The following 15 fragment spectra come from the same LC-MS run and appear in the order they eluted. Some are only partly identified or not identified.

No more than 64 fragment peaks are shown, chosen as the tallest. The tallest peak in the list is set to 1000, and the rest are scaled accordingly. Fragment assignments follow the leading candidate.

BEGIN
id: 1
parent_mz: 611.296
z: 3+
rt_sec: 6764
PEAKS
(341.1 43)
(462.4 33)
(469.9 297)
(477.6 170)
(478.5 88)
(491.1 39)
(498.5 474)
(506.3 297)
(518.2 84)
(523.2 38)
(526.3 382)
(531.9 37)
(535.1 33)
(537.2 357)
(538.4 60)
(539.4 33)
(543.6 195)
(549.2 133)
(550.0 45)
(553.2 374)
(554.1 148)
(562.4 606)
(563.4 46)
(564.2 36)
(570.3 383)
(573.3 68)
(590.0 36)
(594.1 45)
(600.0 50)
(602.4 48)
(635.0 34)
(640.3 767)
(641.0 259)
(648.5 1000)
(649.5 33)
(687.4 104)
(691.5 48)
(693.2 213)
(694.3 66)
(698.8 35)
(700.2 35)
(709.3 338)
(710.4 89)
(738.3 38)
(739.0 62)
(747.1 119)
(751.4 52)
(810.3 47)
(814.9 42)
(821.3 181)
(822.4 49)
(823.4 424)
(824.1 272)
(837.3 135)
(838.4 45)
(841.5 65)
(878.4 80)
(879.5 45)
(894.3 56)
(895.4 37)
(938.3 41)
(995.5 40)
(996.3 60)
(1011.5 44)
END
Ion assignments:
687.4 y7
841.5 y9
938.3 y10
469.9 y10^2+
995.5 y11
498.5 y11^2+
562.4 y12^2+
640.3 y14^2+
738.3 y16^2+
823.4 y18^2+
553.2 b6
709.3 b8
837.3 b9
894.3 b10
648.5 b15-H2O^2+
554.1 b6 isotope
710.4 b8 isotope
838.4 b9 isotope
895.4 b10 isotope
Shortlist:
1. GEP(+15.99)GPVGVQGPPGPAGEEGK, 0.65
2. something unlisted, 0.35

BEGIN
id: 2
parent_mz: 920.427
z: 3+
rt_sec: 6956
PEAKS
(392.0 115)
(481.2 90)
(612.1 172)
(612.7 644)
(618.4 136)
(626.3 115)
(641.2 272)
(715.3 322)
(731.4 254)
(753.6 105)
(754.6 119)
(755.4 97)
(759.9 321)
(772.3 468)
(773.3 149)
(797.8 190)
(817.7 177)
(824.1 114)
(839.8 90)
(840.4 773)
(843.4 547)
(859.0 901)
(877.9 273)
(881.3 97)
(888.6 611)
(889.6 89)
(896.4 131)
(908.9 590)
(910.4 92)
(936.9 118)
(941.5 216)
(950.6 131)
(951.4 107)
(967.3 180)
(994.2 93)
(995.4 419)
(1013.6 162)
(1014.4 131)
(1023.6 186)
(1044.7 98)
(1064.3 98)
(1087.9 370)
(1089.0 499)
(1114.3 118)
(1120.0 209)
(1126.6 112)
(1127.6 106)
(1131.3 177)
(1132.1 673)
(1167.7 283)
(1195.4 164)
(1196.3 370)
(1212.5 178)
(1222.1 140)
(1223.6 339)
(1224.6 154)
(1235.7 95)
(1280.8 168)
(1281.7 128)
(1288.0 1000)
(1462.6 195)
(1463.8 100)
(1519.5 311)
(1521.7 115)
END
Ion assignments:
618.4 y6
715.3 y7
772.3 y8
843.4 y9
1013.6 y11
1126.6 y12
1223.6 y13
1280.8 y14
840.4 y18^2+
888.6 y19^2+
995.4 y21^2+
1087.9 y23^2+
1288.0 y28^2+
859.0 y28^3+
877.9 y29^3+
626.3 b14^2+
817.7 b18^2+
481.2 b6-NH3
910.4 b10-NH3
731.4 b16-H2O^2+
759.9 b17-H2O^2+
773.3 y8 isotope
1224.6 y13 isotope
1281.7 y14 isotope
Shortlist:
1. QGPSGASGERGPP(+15.99)GPMGPP(+15.99)GLAGPP(+15.99)GESGR, 0.65
2. something unlisted, 0.35

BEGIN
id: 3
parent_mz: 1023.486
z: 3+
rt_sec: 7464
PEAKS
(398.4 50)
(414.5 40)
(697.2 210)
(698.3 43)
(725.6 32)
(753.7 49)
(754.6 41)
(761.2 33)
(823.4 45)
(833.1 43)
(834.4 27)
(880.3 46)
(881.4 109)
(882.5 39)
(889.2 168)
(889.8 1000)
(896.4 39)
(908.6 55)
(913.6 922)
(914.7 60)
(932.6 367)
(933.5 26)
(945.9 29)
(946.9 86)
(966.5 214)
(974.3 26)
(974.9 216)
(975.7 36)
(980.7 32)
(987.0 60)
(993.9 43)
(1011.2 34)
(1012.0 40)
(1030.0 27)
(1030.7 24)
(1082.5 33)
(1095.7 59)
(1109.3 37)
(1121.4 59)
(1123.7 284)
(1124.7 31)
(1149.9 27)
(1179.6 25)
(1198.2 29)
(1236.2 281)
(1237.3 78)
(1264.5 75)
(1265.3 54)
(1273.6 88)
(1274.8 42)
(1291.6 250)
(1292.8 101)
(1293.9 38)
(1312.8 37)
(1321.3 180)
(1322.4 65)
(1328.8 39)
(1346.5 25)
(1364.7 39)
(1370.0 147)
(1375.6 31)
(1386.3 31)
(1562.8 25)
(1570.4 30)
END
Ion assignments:
398.4 y4
697.2 y7
753.7 y16^2+
833.1 y18^2+
889.8 y19^2+
945.9 y20^2+
974.9 y21^2+
1123.7 y24^2+
1236.2 y26^2+
1264.5 y27^2+
1321.3 y28^2+
881.4 y28^3+
1370.0 y29^2+
913.6 y29^3+
932.6 y30^3+
823.4 b9
880.3 b10
1121.4 b12
1291.6 b14
1562.8 b17
1273.6 b14-H2O
698.3 y7 isotope
1274.8 b14-H2O isotope
1292.8 b14 isotope
Shortlist:
1. GDTGPP(+15.99)GPQGLQGLP(+15.99)GTGGPP(+15.99)GENGKP(+15.99)GEPGPK, 0.45
2. GDTGPP(+15.99)GPQGLQGLP(+15.99)GTGGPP(+15.99)GENGKPGEP(+15.99)GPK, 0.15
3. something unlisted, 0.40
Localization is not certain.

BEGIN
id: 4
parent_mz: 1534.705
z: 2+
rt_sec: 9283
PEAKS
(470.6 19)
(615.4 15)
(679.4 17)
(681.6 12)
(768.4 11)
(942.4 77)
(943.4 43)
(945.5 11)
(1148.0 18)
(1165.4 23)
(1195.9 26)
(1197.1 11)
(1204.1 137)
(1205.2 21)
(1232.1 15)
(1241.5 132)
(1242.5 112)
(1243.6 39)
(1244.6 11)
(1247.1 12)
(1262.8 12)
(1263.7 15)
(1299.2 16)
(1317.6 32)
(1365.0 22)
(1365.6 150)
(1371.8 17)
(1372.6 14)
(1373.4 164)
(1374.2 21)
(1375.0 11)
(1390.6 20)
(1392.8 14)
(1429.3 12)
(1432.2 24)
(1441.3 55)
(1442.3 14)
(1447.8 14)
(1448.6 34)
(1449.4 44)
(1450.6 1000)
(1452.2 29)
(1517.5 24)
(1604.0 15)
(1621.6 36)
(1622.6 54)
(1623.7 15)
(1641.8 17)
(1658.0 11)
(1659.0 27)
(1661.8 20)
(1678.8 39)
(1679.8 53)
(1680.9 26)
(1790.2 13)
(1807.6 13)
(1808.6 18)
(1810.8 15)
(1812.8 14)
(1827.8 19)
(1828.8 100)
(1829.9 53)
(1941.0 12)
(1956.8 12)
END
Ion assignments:
942.4 y10
1241.5 y13
1621.6 y17
1678.8 y18
1195.9 y25^2+
1365.0 y29^2+
1661.8 y18-NH3
1373.4 b15-NH3
943.4 y10 isotope
1242.5 y13 isotope
1374.2 b15-NH3 isotope
Shortlist:
1. GLP(+15.99)GPP(+15.99)GAPGPQGFQGPPGEP(+15.99)GEP(+15.99)GASGPMGPR, 0.30
2. something unlisted, 0.70

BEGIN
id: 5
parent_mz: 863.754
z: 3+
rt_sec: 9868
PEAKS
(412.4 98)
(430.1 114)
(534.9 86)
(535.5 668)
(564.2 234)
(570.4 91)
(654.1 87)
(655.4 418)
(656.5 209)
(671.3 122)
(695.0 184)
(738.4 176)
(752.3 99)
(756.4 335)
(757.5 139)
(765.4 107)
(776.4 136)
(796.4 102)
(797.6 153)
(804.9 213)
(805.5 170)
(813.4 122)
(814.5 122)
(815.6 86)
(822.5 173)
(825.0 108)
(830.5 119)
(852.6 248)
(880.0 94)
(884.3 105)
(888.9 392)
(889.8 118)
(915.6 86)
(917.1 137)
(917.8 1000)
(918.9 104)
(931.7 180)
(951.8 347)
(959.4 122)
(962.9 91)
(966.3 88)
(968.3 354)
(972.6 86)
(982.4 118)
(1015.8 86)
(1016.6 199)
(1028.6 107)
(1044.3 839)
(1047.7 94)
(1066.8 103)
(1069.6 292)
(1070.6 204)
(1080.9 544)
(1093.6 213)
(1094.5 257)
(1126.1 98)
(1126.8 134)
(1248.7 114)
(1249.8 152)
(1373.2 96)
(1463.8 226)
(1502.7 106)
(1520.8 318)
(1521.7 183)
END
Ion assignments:
655.4 y7
972.6 y10
1069.6 y11
535.5 y11^2+
671.3 y15^2+
776.4 y17^2+
804.9 y18^2+
888.9 y20^2+
917.8 y21^2+
1015.8 y23^2+
1044.3 y24^2+
1093.6 y25^2+
756.4 b9
813.4 b10
1248.7 b15
1463.8 b18
1520.8 b19
968.3 b23^2+
1016.6 b24^2+
1080.9 b26^2+
880.0 y20-H2O^2+
738.4 b9-H2O
656.5 y7 isotope
757.5 b9 isotope
1070.6 y11 isotope
1521.7 b19 isotope
Shortlist:
1. GSDGSVGPVGPAGPIGSAGPP(+15.99)GFPGAP(+15.99)GP(+15.99)K, 0.30
2. GSDGSVGPVGPAGPIGSAGPP(+15.99)GFP(+15.99)GAP(+15.99)GPK, 0.10
3. something unlisted, 0.60
Localization is not certain.

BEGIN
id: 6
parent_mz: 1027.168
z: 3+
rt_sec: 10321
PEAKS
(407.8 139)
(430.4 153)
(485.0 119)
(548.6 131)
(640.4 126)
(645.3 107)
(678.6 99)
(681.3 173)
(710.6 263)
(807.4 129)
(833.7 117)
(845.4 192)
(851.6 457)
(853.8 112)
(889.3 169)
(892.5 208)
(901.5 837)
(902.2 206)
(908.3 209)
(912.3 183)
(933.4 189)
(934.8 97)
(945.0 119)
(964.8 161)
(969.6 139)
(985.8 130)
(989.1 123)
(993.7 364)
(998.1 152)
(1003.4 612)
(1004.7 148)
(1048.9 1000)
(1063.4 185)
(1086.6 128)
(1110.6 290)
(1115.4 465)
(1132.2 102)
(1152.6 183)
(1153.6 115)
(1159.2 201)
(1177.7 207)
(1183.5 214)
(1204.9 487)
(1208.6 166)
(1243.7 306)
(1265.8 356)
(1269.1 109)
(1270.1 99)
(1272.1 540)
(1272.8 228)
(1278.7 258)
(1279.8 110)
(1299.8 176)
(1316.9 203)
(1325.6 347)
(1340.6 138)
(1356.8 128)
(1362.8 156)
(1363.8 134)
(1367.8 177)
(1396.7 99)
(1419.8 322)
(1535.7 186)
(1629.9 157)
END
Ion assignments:
430.4 y4
548.6 y11^2+
1152.6 y12
1265.8 y13
1362.8 y14
1419.8 y15
710.6 y15^2+
845.4 y18^2+
901.5 y19^2+
945.0 y20^2+
1086.6 y23^2+
1115.4 y24^2+
1243.7 y26^2+
1272.1 y27^2+
851.6 b9
1278.7 b14
908.3 b20^2+
1269.1 b28^2+
1325.6 b29^2+
892.5 y19-H2O^2+
1316.9 b29-H2O^2+
964.8 b21^2+ or y21-H2O^2+
1153.6 y12 isotope
1279.8 b14 isotope
Shortlist:
1. GIP(+15.99)GPVGEQGLP(+15.99)GSP(+15.99)GPDGPP(+15.99)GPMGPP(+15.99)GLP(+15.99)GLK, 0.15
2. GIP(+15.99)GPVGEQGLP(+15.99)GSP(+15.99)GPDGPP(+15.99)GPM(+15.99)GPPGLP(+15.99)GLK, 0.10
3. GIP(+15.99)GPVGEQGLP(+15.99)GSP(+15.99)GPDGPP(+15.99)GP(+15.99)MGPPGLP(+15.99)GLK, 0.10
4. something unlisted, 0.65
Localization is not certain.

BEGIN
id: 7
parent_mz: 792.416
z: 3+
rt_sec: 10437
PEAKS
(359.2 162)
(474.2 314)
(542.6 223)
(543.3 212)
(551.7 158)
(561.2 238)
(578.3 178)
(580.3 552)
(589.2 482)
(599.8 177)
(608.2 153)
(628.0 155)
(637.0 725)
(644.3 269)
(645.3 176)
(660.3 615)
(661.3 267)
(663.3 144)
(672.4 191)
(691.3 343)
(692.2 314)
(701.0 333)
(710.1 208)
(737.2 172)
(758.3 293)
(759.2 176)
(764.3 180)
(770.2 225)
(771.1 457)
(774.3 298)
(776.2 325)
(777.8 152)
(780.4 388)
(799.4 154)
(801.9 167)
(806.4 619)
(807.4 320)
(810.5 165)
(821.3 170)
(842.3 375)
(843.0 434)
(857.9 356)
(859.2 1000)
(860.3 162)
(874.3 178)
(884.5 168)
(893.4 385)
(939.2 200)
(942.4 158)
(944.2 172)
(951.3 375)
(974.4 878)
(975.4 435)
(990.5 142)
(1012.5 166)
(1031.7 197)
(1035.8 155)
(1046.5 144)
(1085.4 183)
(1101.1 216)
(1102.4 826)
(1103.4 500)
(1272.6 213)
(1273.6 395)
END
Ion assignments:
359.2 y3
474.2 y4
589.2 y5
660.3 y6
859.2 y8
974.4 y9
1102.4 y10
608.2 y11^2+
672.4 y13^2+
842.3 y16^2+
1012.5 y19^2+
578.3 b5
691.3 b6
806.4 b7
580.3 b11^2+
701.0 b13^2+
758.3 b14^2+
857.9 b16^2+
893.4 b17^2+
951.3 b18^2+
884.5 b17-H2O^2+
551.7 b10^2+ or y10^2+
637.0 b12^2+ or y12^2+
663.3 a6 or y13-H2O^2+
1085.4 b10-NH3 or y10-NH3
1272.6 y12 or b12
661.3 y6 isotope
807.4 b7 isotope
860.3 y8 isotope
975.4 y9 isotope
1103.4 y10 isotope
Shortlist:
1. IHTLLIDPQAGLQDAQADDIAR with an M+1 precursor, 0.99
Theoretical neutral mass: 2373.2288 Da; Explained intensity: 62%; Backbone bonds with an ion: 13 of 21

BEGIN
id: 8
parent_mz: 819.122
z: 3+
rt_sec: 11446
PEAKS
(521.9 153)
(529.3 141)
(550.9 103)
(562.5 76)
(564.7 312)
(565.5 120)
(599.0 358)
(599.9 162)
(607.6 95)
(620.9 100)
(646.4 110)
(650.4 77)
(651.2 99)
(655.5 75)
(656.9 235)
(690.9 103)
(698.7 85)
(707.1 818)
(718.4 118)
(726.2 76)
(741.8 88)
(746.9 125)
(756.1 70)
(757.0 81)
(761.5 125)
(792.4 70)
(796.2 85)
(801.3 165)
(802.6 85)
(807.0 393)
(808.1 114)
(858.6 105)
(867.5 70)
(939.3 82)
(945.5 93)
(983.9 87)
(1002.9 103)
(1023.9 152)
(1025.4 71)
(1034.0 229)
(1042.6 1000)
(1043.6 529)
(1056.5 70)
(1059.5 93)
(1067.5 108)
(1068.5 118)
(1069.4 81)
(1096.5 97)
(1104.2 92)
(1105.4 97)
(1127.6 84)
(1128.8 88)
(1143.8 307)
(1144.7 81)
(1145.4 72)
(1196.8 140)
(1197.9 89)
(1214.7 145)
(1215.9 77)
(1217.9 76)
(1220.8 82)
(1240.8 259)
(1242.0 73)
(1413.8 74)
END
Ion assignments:
858.6 y9
945.5 y10
1042.6 y11
521.9 y11^2+
1143.8 y12
1214.7 y13
1056.5 b10
1127.6 b11
564.7 b11^2+
1240.8 b12
620.9 b12^2+
707.1 b14^2+
983.9 b20^2+
1104.2 b23^2+
599.0 y13-H2O^2+
655.5 y14-H2O^2+
1043.6 y11 isotope
1144.7 y12 isotope
1215.9 y13 isotope
1242.0 b12 isotope
Shortlist:
1. FIGDKPDAIVAIATPSAQAVVAATK with an M+1 precursor, 0.90
Theoretical neutral mass: 2453.3530 Da; Explained intensity: 49%; Backbone bonds with an ion: 9 of 24

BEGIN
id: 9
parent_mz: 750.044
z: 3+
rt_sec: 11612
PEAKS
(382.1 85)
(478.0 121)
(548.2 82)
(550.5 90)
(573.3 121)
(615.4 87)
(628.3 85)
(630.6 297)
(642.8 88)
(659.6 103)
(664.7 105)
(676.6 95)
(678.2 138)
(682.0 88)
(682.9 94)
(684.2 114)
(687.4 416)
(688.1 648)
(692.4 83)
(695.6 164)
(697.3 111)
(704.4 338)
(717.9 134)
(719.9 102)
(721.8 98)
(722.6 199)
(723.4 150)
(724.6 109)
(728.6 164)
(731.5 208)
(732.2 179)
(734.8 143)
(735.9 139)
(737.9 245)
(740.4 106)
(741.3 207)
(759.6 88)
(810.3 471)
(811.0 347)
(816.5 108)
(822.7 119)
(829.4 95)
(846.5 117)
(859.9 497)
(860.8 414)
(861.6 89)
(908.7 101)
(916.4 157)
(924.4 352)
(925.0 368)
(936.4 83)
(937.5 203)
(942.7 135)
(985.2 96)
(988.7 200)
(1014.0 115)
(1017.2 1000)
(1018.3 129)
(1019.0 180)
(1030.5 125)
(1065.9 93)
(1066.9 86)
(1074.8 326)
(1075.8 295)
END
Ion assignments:
731.5 y7
846.5 y8
704.4 y12^2+
810.3 y14^2+
859.9 y15^2+
924.4 y16^2+
988.7 y17^2+
1017.2 y18^2+
1074.8 y19^2+
628.3 b6
741.3 b7
Shortlist:
1. VDGQEVLVM(+15.99)REEDIMAVVAK with an M+1 precursor, 0.90
Theoretical neutral mass: 2246.1287 Da; Explained intensity: 31%; Backbone bonds with an ion: 10 of 19

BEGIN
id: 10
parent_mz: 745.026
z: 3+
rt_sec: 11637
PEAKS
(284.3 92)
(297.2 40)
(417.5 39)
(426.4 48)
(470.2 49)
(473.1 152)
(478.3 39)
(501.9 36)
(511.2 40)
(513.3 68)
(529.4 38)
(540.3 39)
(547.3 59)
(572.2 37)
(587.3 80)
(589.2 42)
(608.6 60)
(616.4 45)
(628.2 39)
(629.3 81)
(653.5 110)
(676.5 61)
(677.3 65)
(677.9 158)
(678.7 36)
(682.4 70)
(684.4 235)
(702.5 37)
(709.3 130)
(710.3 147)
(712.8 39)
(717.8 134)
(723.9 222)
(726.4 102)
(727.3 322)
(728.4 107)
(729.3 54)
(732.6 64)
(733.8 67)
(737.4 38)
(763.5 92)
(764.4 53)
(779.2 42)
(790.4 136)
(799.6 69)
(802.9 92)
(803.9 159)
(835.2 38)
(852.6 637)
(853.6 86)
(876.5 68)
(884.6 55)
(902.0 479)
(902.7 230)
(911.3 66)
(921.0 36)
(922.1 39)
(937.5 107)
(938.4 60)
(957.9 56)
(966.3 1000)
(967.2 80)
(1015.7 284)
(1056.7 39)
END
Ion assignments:
547.3 y5
763.5 y7
876.5 y8
653.5 y11^2+
717.8 y12^2+
802.9 y14^2+
852.6 y15^2+
902.0 y16^2+
937.5 y17^2+
966.3 y18^2+
1015.7 y19^2+
628.2 b7
284.3 b3-H2O
726.4 b14-H2O^2+
473.1 y4-NH3 or y12-H2O^3+
764.4 y7 isotope
Shortlist:
1. DSVGAVVLGEYEHISEGDEVK with an M+1 precursor, 0.99
Theoretical neutral mass: 2231.0594 Da; Explained intensity: 48%; Backbone bonds with an ion: 11 of 20

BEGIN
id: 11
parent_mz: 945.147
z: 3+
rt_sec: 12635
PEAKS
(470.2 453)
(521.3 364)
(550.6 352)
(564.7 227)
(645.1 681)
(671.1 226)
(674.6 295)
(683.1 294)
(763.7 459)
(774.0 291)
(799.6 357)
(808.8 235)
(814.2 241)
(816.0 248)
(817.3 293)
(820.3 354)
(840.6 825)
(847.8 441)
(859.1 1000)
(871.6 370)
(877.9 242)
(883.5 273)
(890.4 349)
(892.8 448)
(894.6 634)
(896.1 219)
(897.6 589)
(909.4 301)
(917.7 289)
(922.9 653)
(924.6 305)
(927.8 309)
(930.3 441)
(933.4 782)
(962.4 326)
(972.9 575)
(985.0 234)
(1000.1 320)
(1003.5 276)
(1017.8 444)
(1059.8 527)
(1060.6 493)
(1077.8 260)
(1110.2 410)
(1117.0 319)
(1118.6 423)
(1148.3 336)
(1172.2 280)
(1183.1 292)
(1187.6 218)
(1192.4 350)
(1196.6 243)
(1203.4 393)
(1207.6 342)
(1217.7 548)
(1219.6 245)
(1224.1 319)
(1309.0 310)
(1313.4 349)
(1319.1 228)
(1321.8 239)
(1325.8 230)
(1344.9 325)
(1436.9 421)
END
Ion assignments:
817.3 y8
1003.5 y10
1187.6 y12
808.8 y17^2+
972.9 y20^2+
859.1 b17^2+
Shortlist:
1. GQAIQDYIAQQGLSATALSVQVEGDAAK with an M+1 precursor, 0.65
2. something unlisted, 0.35

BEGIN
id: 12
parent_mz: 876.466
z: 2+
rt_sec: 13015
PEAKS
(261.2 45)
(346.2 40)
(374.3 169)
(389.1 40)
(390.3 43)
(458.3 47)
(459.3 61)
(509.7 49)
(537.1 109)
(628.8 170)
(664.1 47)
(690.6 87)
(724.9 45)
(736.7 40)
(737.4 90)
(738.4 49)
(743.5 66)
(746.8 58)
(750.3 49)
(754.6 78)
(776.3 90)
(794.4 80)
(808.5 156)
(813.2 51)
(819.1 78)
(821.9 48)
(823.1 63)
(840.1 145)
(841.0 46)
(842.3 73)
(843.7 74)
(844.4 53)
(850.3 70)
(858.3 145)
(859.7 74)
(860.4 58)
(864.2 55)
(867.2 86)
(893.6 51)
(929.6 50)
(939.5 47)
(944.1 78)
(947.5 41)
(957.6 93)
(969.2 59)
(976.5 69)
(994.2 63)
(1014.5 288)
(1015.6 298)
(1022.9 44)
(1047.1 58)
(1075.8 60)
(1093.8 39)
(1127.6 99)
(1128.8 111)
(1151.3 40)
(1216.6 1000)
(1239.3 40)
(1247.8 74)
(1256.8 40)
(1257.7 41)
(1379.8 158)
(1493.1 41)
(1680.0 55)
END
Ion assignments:
458.3 y4
743.5 y7
858.3 y8
957.6 y9
1014.5 y10
1127.6 y11
1256.8 y12
628.8 y12^2+
737.4 b6
794.4 b7
939.5 y9-H2O
776.3 b7-H2O
867.2 p-H2O^2+
738.4 b6 isotope
Shortlist:
1. YAFLELGVDDGIIVAR with an M+1 precursor, 0.99
Theoretical neutral mass: 1749.9301 Da; Explained intensity: 24%; Backbone bonds with an ion: 7 of 15

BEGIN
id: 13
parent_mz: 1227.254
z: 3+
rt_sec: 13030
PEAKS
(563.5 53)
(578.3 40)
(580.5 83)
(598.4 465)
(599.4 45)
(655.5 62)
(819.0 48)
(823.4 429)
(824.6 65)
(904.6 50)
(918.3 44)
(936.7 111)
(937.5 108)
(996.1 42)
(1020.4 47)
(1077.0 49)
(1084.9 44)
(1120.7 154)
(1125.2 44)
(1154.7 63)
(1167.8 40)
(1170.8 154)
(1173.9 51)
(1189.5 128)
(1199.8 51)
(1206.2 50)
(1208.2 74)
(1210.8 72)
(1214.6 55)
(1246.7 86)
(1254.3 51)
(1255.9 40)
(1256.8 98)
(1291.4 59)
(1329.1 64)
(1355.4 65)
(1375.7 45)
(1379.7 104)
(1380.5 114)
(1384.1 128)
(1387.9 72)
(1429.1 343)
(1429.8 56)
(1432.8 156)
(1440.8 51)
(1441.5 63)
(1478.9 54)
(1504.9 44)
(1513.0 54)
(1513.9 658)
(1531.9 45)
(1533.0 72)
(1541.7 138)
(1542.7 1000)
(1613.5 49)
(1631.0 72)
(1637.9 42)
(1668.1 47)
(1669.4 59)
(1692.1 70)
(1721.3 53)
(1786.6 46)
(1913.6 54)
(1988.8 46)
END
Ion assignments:
823.4 y7
936.7 y8
1170.8 y10
1432.8 y12
819.0 y14^2+
1120.7 y21^2+
1379.7 y27^2+
655.5 b8
1189.5 b14
1440.8 b17
1692.1 b20
1255.9 b28^2+
1429.1 b31^2+
904.6 b11-H2O
580.5 y5-H2O or b7-H2O
598.4 y5 or b7
1541.7 b33^2+ or y31^2+
824.6 y7 isotope
Shortlist:
1. TGDAGPVGPP(+15.99)GPP(+15.99)GPPGPPGPPSAGFDFSFLPQPPQEK, 0.20
2. TGDAGPVGPP(+15.99)GPPGPP(+15.99)GPPGPPSAGFDFSFLPQPPQEK, 0.10
3. something unlisted, 0.70
Localization is not certain.

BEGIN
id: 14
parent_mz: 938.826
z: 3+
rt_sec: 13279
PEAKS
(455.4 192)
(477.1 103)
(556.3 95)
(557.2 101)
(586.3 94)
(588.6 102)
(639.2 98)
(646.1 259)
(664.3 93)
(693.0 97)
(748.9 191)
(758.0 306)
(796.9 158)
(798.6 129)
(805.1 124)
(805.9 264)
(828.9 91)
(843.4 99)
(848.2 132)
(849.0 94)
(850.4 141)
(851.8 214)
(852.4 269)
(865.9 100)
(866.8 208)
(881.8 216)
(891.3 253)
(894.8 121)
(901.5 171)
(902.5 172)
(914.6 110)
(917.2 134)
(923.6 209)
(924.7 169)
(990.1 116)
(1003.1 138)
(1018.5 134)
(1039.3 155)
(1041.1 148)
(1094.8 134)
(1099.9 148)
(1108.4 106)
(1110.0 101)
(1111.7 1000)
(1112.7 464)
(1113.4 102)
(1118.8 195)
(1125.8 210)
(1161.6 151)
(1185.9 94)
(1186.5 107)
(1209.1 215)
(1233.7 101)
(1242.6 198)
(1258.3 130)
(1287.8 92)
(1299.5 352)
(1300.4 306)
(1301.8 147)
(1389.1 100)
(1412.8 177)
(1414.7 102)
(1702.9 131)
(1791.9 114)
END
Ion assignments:
901.5 y8
1111.7 y10
1242.6 y11
1412.8 y13
1299.5 y24^2+
866.8 y24^3+
664.3 b6
758.0 b14^2+
1702.9 b16
748.9 b14-H2O^2+
1041.1 b20-H2O^2+
1112.7 y10 isotope
Shortlist:
1. QSDFSVKPTGAPWLGMPIADVSLLQR with an M+1 precursor, 0.90
Theoretical neutral mass: 2812.4582 Da; Explained intensity: 31%; Backbone bonds with an ion: 7 of 25

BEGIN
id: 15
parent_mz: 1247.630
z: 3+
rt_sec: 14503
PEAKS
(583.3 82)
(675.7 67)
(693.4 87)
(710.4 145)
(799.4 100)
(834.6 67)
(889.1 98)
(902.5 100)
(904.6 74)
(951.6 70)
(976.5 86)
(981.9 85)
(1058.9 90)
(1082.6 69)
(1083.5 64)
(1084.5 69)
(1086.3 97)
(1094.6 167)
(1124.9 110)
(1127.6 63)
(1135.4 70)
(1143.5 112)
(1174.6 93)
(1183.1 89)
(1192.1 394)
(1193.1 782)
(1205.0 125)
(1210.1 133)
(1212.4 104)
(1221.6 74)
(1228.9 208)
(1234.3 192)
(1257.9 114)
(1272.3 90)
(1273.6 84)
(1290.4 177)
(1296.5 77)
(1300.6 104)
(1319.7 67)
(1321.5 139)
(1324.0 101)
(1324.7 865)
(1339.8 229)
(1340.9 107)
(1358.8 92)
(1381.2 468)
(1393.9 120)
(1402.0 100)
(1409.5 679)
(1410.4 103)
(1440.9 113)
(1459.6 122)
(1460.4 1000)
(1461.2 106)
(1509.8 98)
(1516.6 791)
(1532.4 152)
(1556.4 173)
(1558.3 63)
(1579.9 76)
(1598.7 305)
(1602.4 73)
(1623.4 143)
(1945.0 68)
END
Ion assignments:
583.3 y5
951.6 y9
1339.8 y12
1440.9 y13
834.6 y16^2+
1086.3 y21^2+
1143.5 y22^2+
1192.1 y23^2+
1409.5 y27^2+
1516.6 y29^2+
1082.6 y31^3+
710.4 b6
1257.9 b11
1358.8 b12
1579.9 b30^2+
693.4 b6-NH3
1340.9 y12 isotope
Shortlist:
1. TTFFNVITGLYTPDAGEFVLGGTPYQPTAVHEVAK, 0.90
Theoretical neutral mass: 3739.8774 Da; Explained intensity: 30%; Backbone bonds with an ion: 12 of 34

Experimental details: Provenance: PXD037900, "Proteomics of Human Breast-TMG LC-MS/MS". The study characterises the proteome of decellularized normal human breast tissue extracellular matrix and the tissue matrix gel hydrogel derived from it, to check that the hydrogel preserves native matrix proteins, especially collagens. Breast tissue from two mastectomy patients was decellularized, freeze-dried and analysed by LC-MS/MS. These runs cover the decellularized matrix samples. Sample conditions: organism: Homo sapiens; material: decellularized breast tissue extracellular matrix; method: nanoLC-MS/MS, LTQ-Orbitrap Elite. Peptides were produced with trypsin as the protease. Fragmentation: CID. The fragment scans are low resolution (about ±0.5 m/z).